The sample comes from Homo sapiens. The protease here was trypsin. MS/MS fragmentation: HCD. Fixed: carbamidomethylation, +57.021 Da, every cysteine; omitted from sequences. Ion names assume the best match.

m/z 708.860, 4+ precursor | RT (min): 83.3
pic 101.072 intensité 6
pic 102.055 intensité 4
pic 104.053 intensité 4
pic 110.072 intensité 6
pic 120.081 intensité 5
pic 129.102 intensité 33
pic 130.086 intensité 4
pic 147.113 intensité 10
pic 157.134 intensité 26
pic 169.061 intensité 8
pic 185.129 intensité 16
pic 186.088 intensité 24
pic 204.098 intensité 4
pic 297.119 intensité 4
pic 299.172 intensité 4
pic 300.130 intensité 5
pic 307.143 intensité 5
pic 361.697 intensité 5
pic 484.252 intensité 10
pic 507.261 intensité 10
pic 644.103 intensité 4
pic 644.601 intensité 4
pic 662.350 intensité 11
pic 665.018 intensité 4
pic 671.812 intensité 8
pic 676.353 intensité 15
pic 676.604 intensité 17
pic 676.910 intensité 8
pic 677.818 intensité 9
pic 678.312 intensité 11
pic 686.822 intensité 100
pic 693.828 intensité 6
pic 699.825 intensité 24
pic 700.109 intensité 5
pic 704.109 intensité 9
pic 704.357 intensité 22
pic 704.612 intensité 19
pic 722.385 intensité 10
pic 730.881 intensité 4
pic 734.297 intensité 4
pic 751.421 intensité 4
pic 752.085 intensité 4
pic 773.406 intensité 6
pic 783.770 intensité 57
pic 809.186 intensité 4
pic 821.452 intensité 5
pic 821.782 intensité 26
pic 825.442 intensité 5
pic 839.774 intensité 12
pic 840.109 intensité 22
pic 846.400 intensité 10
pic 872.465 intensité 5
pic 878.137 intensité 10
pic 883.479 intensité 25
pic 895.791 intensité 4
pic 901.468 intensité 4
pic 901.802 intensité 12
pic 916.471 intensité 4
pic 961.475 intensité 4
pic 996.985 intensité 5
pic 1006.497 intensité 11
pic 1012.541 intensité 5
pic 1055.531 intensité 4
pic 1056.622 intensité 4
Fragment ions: 101.072 [Imm-Q] | 110.072 [Imm-H] | 129.102 [y1-H2O] | 130.086 [y1-NH3] | 147.113 [y1] | 307.143 [y2] | 361.697 [y6++] | 507.261 [y4] | 662.350 [y13++] | 676.353 [y26++++] | 676.604 [y26++++ M+1] | 704.357 [b21+++] | 704.612 [parent-NH3++++] | 722.385 [y6] | 730.881 [y14++] | 821.452 [y7] | 839.774 [y24+++] | 840.109 [y24+++ M+1] | 901.468 [y26+++] | 916.471 [y18++] | 1006.497 [b20++]
Hits:
* (carb)-SGQSLTDRITAAQHSVTGSAVSKTVCK: highly likely
Molecular formula: C115H198N38O43S
Matched intensity: 32%
Bond coverage: 10 of 26
From protein: Phosphatidylinositol-binding clathrin assembly protein (PICALM, Q13492)
Location: 2-28
Order taken from the database: G2-Q3, S4-I9, T10-Q13, S15-A20, S22-K23, T24-V25